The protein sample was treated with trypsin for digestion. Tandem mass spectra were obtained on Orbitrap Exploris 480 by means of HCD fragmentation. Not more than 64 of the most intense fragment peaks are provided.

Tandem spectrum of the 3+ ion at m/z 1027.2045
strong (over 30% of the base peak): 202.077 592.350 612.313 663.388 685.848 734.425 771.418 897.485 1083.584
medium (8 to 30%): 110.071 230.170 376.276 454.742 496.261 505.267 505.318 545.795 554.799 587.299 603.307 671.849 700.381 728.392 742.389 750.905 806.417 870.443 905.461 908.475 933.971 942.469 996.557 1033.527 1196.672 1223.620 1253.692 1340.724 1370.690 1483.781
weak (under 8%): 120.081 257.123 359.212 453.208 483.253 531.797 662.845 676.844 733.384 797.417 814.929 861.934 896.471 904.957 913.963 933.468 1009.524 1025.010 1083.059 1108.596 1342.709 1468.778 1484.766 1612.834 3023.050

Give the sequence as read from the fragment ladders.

Precursor at m/z 1027.2045 and 3+, hence neutral mass 3078.592 Da.

For the y series, read from the C-terminus and start from water plus a proton (19.018):
y1 376.276: +357.258 = K(+229.16)
y2 505.318: +129.042 = E
y3 592.350: +87.032 = S
y4 663.388: +71.038 = A
y5 734.425: +71.037 = A
y6 897.485: +163.060 = Y
y7 996.557: +99.072 = V
y8 1083.584: +87.027 = S
y9 1196.672: +113.088 = L/I
y10 1253.692: +57.020 = G
y11 1340.724: +87.032 = S
y12 1468.778: +128.054 = Q
Delta mass, final y ion to intact peptide (MH+): 1610.82 = a gap that this step does not resolve

Series: b; read from: N-terminus; start: a proton (1.007):
b1 359.212: +358.205 = E with the terminal +229.16
b3 587.299: +228.087 = possibly M + P, or N + N (order not shown)
b4 700.381: +113.082 = L/I
b5 771.418: +71.037 = A
b6 908.475: +137.057 = H
b7 1009.524: +101.049 = T
b8 1108.596: +99.072 = V
b9 1223.620: +115.024 = D
b10 1370.690: +147.070 = F
b11 1483.781: +113.091 = L/I

b 1483.781 plus y 1468.778 differs from the neutral mass plus two protons by 128.05 = Q

What the steps support is [+229.1629]-E{228.087}LAHTVDFLQQSGLSVYAASEK[+229.1629]; they leave the rest open. Any L could be I.

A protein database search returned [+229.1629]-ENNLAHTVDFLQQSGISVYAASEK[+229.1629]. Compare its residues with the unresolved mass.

NN accounts for the 228.087 gap (calc. 228.086).
Its calculated mass is 3078.603 Da, and the precursor gives 3078.592.

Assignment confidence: secure, 99%
Marked peaks: y1 = 376.276 | y2 = 505.318 | y3 = 592.350 | y4 = 663.388 | y5 = 734.425 | y6 = 897.485 | y7 = 996.557 | y8 = 1083.584 | y9 = 1196.672 | y10 = 1253.692 | y11 = 1340.724 | y12 = 1468.778 | b1 = 359.212 | b3 = 587.299 | b4 = 700.381 | b5 = 771.418 | b6 = 908.475 | b6++ = 454.742 | b7 = 1009.524 | b7++ = 505.267 | b8 = 1108.596 | b8++ = 554.799 | b9 = 1223.620 | b9++ = 612.313 | b10 = 1370.690 | b10++ = 685.848 | b11 = 1483.781 | b11++ = 742.389 | b12++ = 806.417 | b13++ = 870.443 | b14++ = 913.963 | b15++ = 942.469 | b7-H2O++ = 496.261 | b8-H2O++ = 545.795 | b9-H2O++ = 603.307 | b10-H2O++ = 676.844 | b11-H2O++ = 733.384 | b12-H2O++ = 797.417 | b13-NH3++ = 861.934 | b14-H2O++ = 904.957 | b15-H2O++ = 933.468 | b17-H2O++ = 1033.527 | b18-H2O++ = 1083.059 | int QQ = 257.123 | int HTVD = 453.208 | imm. H = 110.071 | imm. F = 120.081 | whole tag = 230.170 | b14-H2O++ 13C = 905.461 | b15-H2O++ 13C = 933.971